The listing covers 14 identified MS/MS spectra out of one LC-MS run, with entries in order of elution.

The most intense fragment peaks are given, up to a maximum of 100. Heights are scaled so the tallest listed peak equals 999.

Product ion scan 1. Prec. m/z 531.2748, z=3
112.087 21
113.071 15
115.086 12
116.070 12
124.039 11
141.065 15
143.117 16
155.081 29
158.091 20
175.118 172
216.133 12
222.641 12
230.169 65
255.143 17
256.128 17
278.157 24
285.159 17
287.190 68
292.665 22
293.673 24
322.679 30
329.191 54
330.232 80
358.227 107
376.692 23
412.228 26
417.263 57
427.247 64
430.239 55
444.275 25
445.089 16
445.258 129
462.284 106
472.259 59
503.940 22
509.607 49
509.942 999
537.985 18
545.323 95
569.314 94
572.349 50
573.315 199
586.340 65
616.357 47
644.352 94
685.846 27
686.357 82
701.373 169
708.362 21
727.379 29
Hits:
1. [TMT6plex]-GASQAGM[Oxidation]SAPGTRR, probability 99%
Theoretical neutral mass: 1590.8099 Da | Error: -4.6 ppm | Order taken from the database: M7-S8, P10-R13
Explained peaks: 175.118 [y1]; 586.340 [y5]; 293.673 [y5 2+]; 329.191 [y6 2+]; 287.190 [b1]; 358.227 [b2]; 445.258 [b3]; 573.315 [b4]; 644.352 [b5]; 701.373 [b6]; 158.091 [y1-NH3]; 472.259 [y4-NH3]; 569.314 [y5-NH3]; 285.159 [y5-NH3 2+]; 727.379 [y7-NH3]; 427.247 [b3-H2O]; 330.232 [a2]; 417.263 [a3]; 545.323 [a4]; 616.357 [a5]; 509.942 [p-CH4SO 3+]; 155.081 [internal PG]; 256.128 [internal SAP]; 412.228 [internal PGTR]; 112.087 [immonium R-NH3]; 230.169 [whole tag]

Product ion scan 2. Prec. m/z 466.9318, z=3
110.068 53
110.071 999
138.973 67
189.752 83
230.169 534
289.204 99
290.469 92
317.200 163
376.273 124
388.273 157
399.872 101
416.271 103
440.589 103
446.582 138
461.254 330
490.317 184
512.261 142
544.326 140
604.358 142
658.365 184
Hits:
1. [TMT6plex]-SVQNHNNK[TMT6plex], probability 99%
Theoretical neutral mass: 1397.7781 Da | Error: -3.2 ppm | Order taken from the database: none
Explained peaks: 376.273 [y1]; 490.317 [y2]; 604.358 [y3]; 317.200 [b1]; 416.271 [b2]; 544.326 [b3]; 658.365 [b4]; 512.261 [b7 2+]; 289.204 [a1]; 388.273 [a2]; 461.254 [p-NH3 3+]; 110.071 [immonium H]; 230.169 [whole tag]

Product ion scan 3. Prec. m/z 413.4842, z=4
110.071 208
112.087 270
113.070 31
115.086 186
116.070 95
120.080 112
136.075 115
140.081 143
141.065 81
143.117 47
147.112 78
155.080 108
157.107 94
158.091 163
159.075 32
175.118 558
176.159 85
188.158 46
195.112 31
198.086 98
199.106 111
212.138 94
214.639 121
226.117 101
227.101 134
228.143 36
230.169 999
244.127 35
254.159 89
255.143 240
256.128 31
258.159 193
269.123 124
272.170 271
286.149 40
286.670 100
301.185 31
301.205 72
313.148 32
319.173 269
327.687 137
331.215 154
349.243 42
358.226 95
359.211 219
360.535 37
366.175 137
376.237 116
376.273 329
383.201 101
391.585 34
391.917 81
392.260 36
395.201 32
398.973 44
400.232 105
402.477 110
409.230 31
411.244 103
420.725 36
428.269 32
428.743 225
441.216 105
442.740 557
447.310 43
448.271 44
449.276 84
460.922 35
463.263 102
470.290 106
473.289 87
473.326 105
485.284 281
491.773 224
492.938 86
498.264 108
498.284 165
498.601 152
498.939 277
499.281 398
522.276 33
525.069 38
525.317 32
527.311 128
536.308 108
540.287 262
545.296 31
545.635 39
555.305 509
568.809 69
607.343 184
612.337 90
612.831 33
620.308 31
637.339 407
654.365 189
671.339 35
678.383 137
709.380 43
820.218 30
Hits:
1. [TMT6plex]-ERGPGTGLPERPR, probability 99%
Theoretical neutral mass: 1649.9164 Da | Error: -5.3 ppm | Order taken from the database: T6-G7, P9-E10
Explained peaks: 175.118 [y1]; 272.170 [y2]; 428.269 [y3]; 214.639 [y3 2+]; 654.365 [y5]; 327.687 [y5 2+]; 463.263 [y8 2+]; 491.773 [y9 2+]; 360.535 [y10 3+]; 568.809 [y11 2+]; 359.211 [b1]; 258.159 [b2 2+]; 286.670 [b3 2+]; 442.740 [b7 2+]; 499.281 [b8 2+]; 492.938 [b12 3+]; 157.107 [y1-H2O]; 158.091 [y1-NH3]; 254.159 [y2-H2O]; 255.143 [y2-NH3]; 411.244 [y3-NH3]; 540.287 [y4-NH3]; 637.339 [y5-NH3]; 319.173 [y5-NH3 2+]; 498.284 [b2-NH3]; 555.305 [b3-NH3]; 709.380 [b5-NH3]; 331.215 [a1]; 409.230 [p-NH3 4+]; 141.065 [internal GT-H2O]; 155.080 [internal GP]; 159.075 [internal GT]; 199.106 [internal PE-CO]; 227.101 [internal PE]; 256.128 [internal PGT]; 286.149 [internal ER]; 313.148 [internal GPGT]; 383.201 [internal PER]; 112.087 [immonium R-NH3]; 230.169 [whole tag]

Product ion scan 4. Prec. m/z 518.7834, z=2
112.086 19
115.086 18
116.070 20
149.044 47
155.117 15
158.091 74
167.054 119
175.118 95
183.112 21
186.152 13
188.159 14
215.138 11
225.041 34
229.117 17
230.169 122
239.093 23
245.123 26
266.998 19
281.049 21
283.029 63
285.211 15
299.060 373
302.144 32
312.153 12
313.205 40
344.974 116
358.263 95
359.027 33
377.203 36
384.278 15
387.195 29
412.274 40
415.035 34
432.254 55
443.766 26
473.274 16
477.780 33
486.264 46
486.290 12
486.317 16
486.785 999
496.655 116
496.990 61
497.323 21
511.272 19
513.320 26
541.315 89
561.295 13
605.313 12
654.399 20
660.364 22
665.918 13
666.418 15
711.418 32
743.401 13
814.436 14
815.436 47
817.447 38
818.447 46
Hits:
1. [TMT6plex]-M[Oxidation]VEIGSR, probability 90%
Theoretical neutral mass: 1035.5586 Da | Error: -6.1 ppm | Order taken from the database: I4-S6
Explained peaks: 175.118 [y1]; 432.254 [y4]; 561.295 [y5]; 660.364 [y6]; 377.203 [b1]; 605.313 [b3]; 158.091 [y1-NH3]; 245.123 [y2-NH3]; 302.144 [y3-NH3]; 412.274 [b2-CH4SO]; 541.315 [b3-CH4SO]; 654.399 [b4-CH4SO]; 711.418 [b5-CH4SO]; 486.785 [p-CH4SO 2+]; 112.086 [immonium R-NH3]; 230.169 [whole tag]

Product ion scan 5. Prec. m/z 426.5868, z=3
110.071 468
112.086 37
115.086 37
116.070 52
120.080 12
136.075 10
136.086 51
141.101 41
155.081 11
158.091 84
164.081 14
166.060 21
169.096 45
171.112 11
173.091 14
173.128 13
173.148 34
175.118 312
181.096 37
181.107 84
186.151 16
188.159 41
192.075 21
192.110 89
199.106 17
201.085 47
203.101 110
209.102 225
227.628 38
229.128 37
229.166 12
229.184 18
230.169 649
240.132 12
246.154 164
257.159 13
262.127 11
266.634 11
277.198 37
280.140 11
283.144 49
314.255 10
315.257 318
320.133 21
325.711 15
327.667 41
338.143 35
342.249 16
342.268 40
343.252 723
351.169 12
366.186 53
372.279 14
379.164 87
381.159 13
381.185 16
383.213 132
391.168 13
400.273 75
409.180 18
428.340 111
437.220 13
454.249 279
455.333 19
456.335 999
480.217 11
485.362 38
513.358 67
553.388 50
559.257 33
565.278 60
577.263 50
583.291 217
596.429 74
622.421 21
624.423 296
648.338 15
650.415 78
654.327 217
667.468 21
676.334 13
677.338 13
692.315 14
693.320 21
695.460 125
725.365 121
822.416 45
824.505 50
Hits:
1. [TMT6plex]-LLPAAEAHAR, probability 99%
Theoretical neutral mass: 1276.7455 Da | Error: -5.4 ppm | Order taken from the database: none
Explained peaks: 175.118 [y1]; 246.154 [y2]; 383.213 [y3]; 192.110 [y3 2+]; 454.249 [y4]; 227.628 [y4 2+]; 583.291 [y5]; 654.327 [y6]; 327.667 [y6 2+]; 725.365 [y7]; 822.416 [y8]; 343.252 [b1]; 456.335 [b2]; 553.388 [b3]; 624.423 [b4]; 695.460 [b5]; 824.505 [b6]; 158.091 [y1-NH3]; 229.128 [y2-NH3]; 366.186 [y3-NH3]; 437.220 [y4-NH3]; 565.278 [y5-H2O]; 283.144 [y5-H2O 2+]; 315.257 [a1]; 428.340 [a2]; 596.429 [a4]; 667.468 [a5]; 141.101 [internal PA-CO]; 169.096 [internal PA]; 173.091 [internal AE-CO]; 181.107 [internal AH-CO]; 201.085 [internal AE]; 209.102 [internal AH]; 240.132 [internal PAA]; 280.140 [internal AHA]; 320.133 [internal EAH-H2O]; 338.143 [internal EAH]; 409.180 [internal AEAH]; 110.071 [immonium H]; 112.086 [immonium R-NH3]; 230.169 [whole tag]

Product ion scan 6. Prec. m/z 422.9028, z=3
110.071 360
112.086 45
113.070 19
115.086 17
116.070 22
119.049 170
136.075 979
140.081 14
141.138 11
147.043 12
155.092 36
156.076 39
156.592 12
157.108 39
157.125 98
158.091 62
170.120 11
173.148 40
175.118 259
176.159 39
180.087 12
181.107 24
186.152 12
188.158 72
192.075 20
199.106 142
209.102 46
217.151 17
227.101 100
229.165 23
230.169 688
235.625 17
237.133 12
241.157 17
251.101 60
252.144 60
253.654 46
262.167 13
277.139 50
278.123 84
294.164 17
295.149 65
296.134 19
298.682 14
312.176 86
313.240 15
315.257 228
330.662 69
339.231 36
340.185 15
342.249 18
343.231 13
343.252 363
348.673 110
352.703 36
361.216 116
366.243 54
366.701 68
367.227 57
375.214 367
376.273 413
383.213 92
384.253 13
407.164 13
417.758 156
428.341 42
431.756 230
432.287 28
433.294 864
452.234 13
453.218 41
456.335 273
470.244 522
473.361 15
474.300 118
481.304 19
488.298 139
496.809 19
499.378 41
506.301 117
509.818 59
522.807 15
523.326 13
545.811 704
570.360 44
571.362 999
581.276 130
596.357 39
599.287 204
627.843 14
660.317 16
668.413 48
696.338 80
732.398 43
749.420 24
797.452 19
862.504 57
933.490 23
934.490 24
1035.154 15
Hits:
1. [TMT6plex]-LLDPESAHR, probability 99%
Theoretical neutral mass: 1265.6931 Da | Error: -5.1 ppm | Order taken from the database: none
Explained peaks: 175.118 [y1]; 312.176 [y2]; 156.592 [y2 2+]; 383.213 [y3]; 470.244 [y4]; 235.625 [y4 2+]; 599.287 [y5]; 696.338 [y6]; 348.673 [y6 2+]; 343.252 [b1]; 456.335 [b2]; 571.362 [b3]; 668.413 [b4]; 797.452 [b5]; 157.108 [y1-H2O]; 158.091 [y1-NH3]; 294.164 [y2-H2O]; 295.149 [y2-NH3]; 452.234 [y4-H2O]; 453.218 [y4-NH3]; 581.276 [y5-H2O]; 315.257 [a1]; 428.341 [a2]; 278.123 [internal SAH-H2O]; 296.134 [internal SAH]; 110.071 [immonium H]; 112.086 [immonium R-NH3]; 230.169 [whole tag]

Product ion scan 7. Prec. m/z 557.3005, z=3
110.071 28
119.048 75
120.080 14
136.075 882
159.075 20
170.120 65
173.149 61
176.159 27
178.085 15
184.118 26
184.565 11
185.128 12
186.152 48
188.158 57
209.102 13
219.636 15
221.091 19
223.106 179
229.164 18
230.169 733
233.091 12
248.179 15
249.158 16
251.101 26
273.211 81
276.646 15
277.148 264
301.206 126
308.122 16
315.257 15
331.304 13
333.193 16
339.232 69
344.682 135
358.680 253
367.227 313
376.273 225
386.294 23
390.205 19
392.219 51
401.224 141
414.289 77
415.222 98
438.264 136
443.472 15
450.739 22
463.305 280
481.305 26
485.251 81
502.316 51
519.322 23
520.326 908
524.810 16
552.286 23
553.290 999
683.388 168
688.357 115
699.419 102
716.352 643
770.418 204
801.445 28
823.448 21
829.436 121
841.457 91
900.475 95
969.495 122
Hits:
1. [TMT6plex]-HADYIASYGSK[TMT6plex], probability 99%
Theoretical neutral mass: 1668.8877 Da | Error: -4.8 ppm | Order taken from the database: none
Explained peaks: 376.273 [y1]; 463.305 [y2]; 520.326 [y3]; 683.388 [y4]; 770.418 [y5]; 841.457 [y6]; 367.227 [b1]; 184.118 [b1 2+]; 438.264 [b2]; 219.636 [b2 2+]; 553.290 [b3]; 277.148 [b3 2+]; 716.352 [b4]; 358.680 [b4 2+]; 829.436 [b5]; 415.222 [b5 2+]; 900.475 [b6]; 450.739 [b6 2+]; 502.316 [y3-H2O]; 333.193 [y4-H2O 2+]; 823.448 [y6-H2O]; 969.495 [b7-H2O]; 485.251 [b7-H2O 2+]; 339.232 [a1]; 688.357 [a4]; 801.445 [a5]; 159.075 [internal AS]; 185.128 [internal IA]; 221.091 [internal YG]; 223.106 [internal SY-CO]; 233.091 [internal SY-H2O]; 251.101 [internal SY]; 308.122 [internal SYG]; 110.071 [immonium H]; 136.075 [immonium Y]; 230.169 [whole tag]

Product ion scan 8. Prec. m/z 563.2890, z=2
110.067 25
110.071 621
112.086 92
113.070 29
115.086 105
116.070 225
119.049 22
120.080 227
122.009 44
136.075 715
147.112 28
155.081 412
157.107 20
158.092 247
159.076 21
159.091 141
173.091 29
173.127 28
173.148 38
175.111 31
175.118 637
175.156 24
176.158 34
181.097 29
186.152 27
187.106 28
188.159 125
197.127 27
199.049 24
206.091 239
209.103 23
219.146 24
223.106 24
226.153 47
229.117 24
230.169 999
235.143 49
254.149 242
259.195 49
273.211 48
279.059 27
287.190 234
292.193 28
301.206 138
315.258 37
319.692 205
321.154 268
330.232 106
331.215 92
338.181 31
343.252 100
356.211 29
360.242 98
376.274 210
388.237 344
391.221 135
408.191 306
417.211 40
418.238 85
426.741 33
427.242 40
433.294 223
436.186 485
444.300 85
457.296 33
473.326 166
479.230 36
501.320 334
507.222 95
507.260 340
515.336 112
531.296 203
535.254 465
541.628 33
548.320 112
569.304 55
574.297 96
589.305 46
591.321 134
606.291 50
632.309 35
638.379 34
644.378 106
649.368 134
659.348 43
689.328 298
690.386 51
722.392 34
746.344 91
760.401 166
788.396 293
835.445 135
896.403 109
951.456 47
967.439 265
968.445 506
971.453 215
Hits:
1. [TMT6plex]-GC[Methylthio]VPGVYR, probability 99%
Theoretical neutral mass: 1124.5674 Da | Error: -3.5 ppm | Order taken from the database: none
Explained peaks: 175.118 [y1]; 338.181 [y2]; 591.321 [y5]; 690.386 [y6]; 287.190 [b1]; 436.186 [b2]; 535.254 [b3]; 632.309 [b4]; 689.328 [b5]; 788.396 [b6]; 951.456 [b7]; 157.107 [y1-H2O]; 158.092 [y1-NH3]; 321.154 [y2-NH3]; 574.297 [y5-NH3]; 259.195 [a1]; 408.191 [a2]; 507.260 [a3]; 760.401 [a6]; 254.149 [internal VPG]; 417.211 [internal PGVY]; 112.086 [immonium R-NH3]; 136.075 [immonium Y]; 230.169 [whole tag]

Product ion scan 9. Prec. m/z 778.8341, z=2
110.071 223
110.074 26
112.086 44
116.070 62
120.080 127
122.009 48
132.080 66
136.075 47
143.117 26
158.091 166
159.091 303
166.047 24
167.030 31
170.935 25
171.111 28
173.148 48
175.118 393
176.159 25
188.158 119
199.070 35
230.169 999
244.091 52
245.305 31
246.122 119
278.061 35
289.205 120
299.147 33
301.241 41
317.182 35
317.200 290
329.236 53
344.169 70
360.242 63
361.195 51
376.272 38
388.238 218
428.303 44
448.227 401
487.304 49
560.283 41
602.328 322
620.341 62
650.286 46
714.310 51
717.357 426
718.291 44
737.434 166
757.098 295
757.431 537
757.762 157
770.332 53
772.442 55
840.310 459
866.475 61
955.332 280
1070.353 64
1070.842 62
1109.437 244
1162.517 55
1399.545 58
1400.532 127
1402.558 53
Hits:
1. [TMT6plex]-SAVDDC[Methylthio]QDSWR, probability 99%
Theoretical neutral mass: 1555.6598 Da | Error: -4.0 ppm | Order taken from the database: C6-D8
Explained peaks: 175.118 [y1]; 361.195 [y2]; 448.227 [y3]; 840.310 [y6]; 955.332 [y7]; 1070.353 [y8]; 317.200 [b1]; 388.238 [b2]; 487.304 [b3]; 602.328 [b4]; 717.357 [b5]; 1109.437 [b8]; 158.091 [y1-NH3]; 344.169 [y2-NH3]; 289.205 [a1]; 360.242 [a2]; 143.117 [internal AV-CO]; 171.111 [internal AV]; 244.091 [internal QD]; 278.061 [internal C[Methylthio]Q]; 112.086 [immonium R-NH3]; 159.091 [immonium W]; 230.169 [whole tag]

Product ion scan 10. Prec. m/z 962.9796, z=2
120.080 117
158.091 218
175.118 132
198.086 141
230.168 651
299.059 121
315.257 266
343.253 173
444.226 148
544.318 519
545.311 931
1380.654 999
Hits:
1. [TMT6plex]-LSDGQSFSQSDLQAGR, probability 90%
Theoretical neutral mass: 1923.9489 Da | Error: -2.2 ppm | Order taken from the database: S2-D3, G4-D11, L12-G15
Explained peaks: 175.118 [y1]; 544.318 [y5]; 1380.654 [y13]; 343.253 [b1]; 545.311 [b3]; 158.091 [y1-NH3]; 315.257 [a1]; 120.080 [immonium F]; 230.168 [whole tag]

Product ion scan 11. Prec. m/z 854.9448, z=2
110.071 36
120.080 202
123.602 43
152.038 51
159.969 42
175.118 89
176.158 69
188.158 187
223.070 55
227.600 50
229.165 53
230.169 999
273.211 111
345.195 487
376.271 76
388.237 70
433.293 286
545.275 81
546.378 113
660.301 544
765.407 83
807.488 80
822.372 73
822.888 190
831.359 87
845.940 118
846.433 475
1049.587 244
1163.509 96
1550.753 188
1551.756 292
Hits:
1. [TMT6plex]-DAEDGNANFLGK[TMT6plex], probability 99%
Theoretical neutral mass: 1707.8834 Da | Error: -4.9 ppm | Order taken from the database: A2-E3, G5-N6, N8-F9
Explained peaks: 376.271 [y1]; 433.293 [y2]; 546.378 [y3]; 807.488 [y5]; 1049.587 [y8]; 345.195 [b1]; 545.275 [b3]; 660.301 [b4]; 831.359 [b6]; 1163.509 [b9]; 388.237 [a2]; 845.940 [p-H2O 2+]; 846.433 [p-NH3 2+]; 120.080 [immonium F]; 230.169 [whole tag]

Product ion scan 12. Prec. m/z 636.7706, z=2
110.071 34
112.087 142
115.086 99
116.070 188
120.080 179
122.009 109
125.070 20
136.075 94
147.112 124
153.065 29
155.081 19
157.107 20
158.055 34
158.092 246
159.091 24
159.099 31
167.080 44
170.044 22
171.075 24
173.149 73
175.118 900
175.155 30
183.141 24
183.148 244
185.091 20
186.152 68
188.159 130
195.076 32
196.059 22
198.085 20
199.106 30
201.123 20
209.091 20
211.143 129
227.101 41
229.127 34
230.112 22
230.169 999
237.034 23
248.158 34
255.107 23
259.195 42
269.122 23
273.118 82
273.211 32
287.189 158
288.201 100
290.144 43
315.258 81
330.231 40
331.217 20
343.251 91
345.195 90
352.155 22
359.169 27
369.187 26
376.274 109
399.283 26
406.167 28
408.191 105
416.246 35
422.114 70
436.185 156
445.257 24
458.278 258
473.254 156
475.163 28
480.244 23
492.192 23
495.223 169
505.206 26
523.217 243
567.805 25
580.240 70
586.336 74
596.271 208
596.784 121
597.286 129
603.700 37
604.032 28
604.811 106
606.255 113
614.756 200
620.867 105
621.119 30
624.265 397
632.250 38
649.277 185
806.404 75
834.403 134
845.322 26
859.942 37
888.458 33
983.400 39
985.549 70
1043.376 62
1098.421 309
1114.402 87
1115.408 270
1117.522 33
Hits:
1. [TMT6plex]-GC[Methylthio]STPLC[Methylthio]DR, probability 99%
Theoretical neutral mass: 1271.5334 Da | Error: -5.3 ppm | Order taken from the database: P5-L6
Explained peaks: 175.118 [y1]; 290.144 [y2]; 649.277 [y5]; 287.189 [b1]; 436.185 [b2]; 523.217 [b3]; 624.265 [b4]; 834.403 [b6]; 983.400 [b7]; 1098.421 [b8]; 157.107 [y1-H2O]; 158.092 [y1-NH3]; 273.118 [y2-NH3]; 422.114 [y3-NH3]; 632.250 [y5-NH3]; 505.206 [b3-H2O]; 606.255 [b4-H2O]; 259.195 [a1]; 408.191 [a2]; 495.223 [a3]; 596.271 [a4]; 806.404 [a6]; 475.163 [internal PLC[Methylthio]D]; 112.087 [immonium R-NH3]; 230.169 [whole tag]

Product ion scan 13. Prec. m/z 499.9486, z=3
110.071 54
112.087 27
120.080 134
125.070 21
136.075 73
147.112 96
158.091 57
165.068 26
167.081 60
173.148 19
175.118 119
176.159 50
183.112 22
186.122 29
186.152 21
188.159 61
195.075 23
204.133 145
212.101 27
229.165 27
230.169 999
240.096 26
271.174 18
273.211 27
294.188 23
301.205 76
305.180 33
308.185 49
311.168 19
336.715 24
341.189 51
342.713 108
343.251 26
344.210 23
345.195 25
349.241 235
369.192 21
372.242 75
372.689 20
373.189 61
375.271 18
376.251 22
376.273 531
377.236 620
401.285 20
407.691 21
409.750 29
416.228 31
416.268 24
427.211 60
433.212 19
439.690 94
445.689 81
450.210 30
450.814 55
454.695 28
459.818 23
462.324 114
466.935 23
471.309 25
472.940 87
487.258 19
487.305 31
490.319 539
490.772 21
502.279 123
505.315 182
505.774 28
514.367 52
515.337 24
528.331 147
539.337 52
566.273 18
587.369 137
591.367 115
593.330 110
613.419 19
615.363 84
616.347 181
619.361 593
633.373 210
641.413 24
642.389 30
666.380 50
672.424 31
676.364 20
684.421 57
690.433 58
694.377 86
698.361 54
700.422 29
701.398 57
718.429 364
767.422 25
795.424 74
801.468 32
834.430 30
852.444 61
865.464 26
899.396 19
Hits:
1. [TMT6plex]-FLEVM[Oxidation]QEK[TMT6plex], probability 99%
Theoretical neutral mass: 1496.8314 Da | Error: -5.0 ppm | Order taken from the database: none
Explained peaks: 376.273 [y1]; 505.315 [y2]; 633.373 [y3]; 377.236 [b1]; 490.319 [b2]; 619.361 [b3]; 718.429 [b4]; 865.464 [b5]; 487.305 [y2-H2O]; 615.363 [y3-H2O]; 616.347 [y3-NH3]; 308.185 [y3-H2O 2+]; 700.422 [b4-H2O]; 801.468 [b5-CH4SO]; 349.241 [a1]; 462.324 [a2]; 591.367 [a3]; 690.433 [a4]; 120.080 [immonium F]; 230.169 [whole tag]
Looks chimeric with: [TMT6plex]-AAVGLTGNDIATPPNK[TMT6plex] [z=4] - 372.242 [b2]; 471.309 [b3]; 528.331 [b4]; 587.369 [y3]; 641.413 [b5]; 684.421 [y4]

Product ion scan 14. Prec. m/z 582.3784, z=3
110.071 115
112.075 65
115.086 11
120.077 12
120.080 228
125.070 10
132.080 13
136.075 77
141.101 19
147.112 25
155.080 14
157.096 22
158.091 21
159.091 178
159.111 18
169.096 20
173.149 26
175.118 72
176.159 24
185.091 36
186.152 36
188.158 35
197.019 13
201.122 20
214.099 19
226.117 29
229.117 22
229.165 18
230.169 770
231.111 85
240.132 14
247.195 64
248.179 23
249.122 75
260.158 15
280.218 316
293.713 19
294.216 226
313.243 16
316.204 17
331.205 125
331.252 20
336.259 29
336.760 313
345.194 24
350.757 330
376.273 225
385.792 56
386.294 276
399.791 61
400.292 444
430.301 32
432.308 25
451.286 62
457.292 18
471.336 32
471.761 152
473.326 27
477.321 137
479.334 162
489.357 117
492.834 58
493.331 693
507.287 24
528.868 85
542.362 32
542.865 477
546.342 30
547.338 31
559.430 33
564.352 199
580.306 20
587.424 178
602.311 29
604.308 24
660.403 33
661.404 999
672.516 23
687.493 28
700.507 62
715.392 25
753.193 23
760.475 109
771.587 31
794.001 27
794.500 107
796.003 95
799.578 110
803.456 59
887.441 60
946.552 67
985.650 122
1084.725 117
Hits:
1. [TMT6plex]-K[TMT6plex]LVWVPSTK[TMT6plex], probability 99%
Theoretical neutral mass: 1744.1220 Da | Error: -4.9 ppm | Order taken from the database: none
Explained peaks: 376.273 [y1]; 477.321 [y2]; 564.352 [y3]; 661.404 [y4]; 331.205 [y4 2+]; 760.475 [y5]; 946.552 [y6]; 587.424 [b1]; 294.216 [b1 2+]; 700.507 [b2]; 350.757 [b2 2+]; 799.578 [b3]; 400.292 [b3 2+]; 985.650 [b4]; 493.331 [b4 2+]; 1084.725 [b5]; 542.865 [b5 2+]; 546.342 [y3-H2O]; 559.430 [a1]; 672.516 [a2]; 771.587 [a3]; 157.096 [internal PS-CO]; 185.091 [internal PS]; 159.091 [immonium W]; 230.169 [whole tag]

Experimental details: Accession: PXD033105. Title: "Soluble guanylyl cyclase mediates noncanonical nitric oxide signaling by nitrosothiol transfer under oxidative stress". Species in the dataset: Mus musculus and Rattus norvegicus. Digested with trypsin. Analysis was carried out on Q Exactive HF.